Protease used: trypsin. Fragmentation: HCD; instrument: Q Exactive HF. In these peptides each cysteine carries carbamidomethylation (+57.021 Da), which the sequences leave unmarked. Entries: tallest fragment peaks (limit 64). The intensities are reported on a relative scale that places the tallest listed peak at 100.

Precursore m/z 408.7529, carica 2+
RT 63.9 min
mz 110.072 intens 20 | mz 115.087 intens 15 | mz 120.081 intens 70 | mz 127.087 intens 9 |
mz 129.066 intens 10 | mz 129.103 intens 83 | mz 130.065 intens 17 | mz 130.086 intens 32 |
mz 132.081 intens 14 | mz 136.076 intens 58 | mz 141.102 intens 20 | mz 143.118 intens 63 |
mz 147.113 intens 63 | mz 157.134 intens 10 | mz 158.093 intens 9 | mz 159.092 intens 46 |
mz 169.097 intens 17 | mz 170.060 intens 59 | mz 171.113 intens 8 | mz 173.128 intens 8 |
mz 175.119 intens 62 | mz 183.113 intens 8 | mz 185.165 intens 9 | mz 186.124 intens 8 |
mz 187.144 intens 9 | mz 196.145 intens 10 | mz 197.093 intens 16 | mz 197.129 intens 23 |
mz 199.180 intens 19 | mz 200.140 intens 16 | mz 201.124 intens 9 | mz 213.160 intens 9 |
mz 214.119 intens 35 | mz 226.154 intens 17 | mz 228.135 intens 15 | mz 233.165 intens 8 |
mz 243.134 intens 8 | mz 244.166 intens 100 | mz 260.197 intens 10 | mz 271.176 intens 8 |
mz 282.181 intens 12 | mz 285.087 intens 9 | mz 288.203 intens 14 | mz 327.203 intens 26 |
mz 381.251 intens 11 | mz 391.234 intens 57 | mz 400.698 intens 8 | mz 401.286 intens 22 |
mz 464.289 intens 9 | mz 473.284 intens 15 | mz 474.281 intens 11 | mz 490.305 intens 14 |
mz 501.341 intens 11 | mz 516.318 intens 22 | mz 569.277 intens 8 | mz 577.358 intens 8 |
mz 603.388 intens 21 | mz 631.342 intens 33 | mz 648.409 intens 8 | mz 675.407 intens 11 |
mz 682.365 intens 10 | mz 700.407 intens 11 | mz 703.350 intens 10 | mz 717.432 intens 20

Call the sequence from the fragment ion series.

The uncharged mass of the precursor at m/z 408.7529 (2+) is 815.491 Da.

y ladder, starting at 19.018 for water plus a proton, read from the C-terminus:
y1 147.113: +128.095 = K
y2 244.166: +97.053 = P
y3 391.234: +147.068 = F
y4 490.305: +99.071 = V
y5 603.388: +113.083 = L/I
y6 717.432: +114.044 = N
Subtract the last y ion from the whole peptide (MH+): 99.07 = V

b ions, from the N-terminus, starting at a proton (1.007):
b2 214.119: +213.112 = a gap (could be G + R, or N + V, in either order)
b3 327.203: +113.084 = L/I

The spectrum is assigned to VNLVFPK, calculated mass 815.491 Da. The mass differences alone cannot distinguish L from I.

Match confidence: 0.99
What each peak is: 120.081 immonium F; 129.103 y1-H2O; 130.086 y1-NH3; 147.113 y1; 186.124 a2; 197.093 b2-NH3; 214.119 b2; 226.154 y2-H2O; 244.166 y2; 327.203 b3; 391.234 y3; 490.305 y4; 603.388 y5; 700.407 y6-NH3; 717.432 y6